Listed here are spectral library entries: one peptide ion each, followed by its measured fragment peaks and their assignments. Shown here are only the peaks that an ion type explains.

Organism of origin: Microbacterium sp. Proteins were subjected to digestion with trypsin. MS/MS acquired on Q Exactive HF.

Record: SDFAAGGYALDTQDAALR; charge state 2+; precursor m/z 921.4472
175.119	317	y1
350.135	327	b3
421.173	232	b4
430.276	202	y4
774.404	254	y7
889.430	193	y8
1002.521	312	y9
1073.557	726	y10
1293.636	275	y12
1350.653	999	y13
1421.708	285	y14
Match confidence: 0.90